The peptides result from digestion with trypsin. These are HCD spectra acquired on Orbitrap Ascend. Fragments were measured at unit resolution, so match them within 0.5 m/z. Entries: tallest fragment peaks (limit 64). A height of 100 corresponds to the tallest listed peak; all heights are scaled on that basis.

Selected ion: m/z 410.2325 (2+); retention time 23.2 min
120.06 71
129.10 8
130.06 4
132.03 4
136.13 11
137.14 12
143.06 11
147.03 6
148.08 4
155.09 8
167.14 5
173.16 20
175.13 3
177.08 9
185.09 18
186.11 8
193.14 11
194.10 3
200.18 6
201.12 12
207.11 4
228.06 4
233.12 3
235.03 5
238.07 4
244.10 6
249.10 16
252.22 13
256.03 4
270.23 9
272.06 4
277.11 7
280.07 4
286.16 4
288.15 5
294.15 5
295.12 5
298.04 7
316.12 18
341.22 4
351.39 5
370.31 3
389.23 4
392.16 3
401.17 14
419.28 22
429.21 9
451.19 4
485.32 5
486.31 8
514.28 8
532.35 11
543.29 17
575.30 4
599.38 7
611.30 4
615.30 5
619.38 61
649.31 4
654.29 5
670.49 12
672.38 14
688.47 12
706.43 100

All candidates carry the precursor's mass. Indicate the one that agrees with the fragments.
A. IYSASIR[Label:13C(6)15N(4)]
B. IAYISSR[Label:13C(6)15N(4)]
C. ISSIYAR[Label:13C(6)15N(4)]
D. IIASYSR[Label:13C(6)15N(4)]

Answer: C
The counts of b and y ions that match are 6 for A, 3 for B, 9 for C and 4 for D.

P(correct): 99%
Peak assignments: 706.43 y6; 619.38 y5; 419.28 y3; 173.16 a2; 185.09 y1; 201.12 b2; 532.35 y4; 136.13 imm(Y); 270.23 b3-H2O; 167.14 y1-H2O; 288.15 b3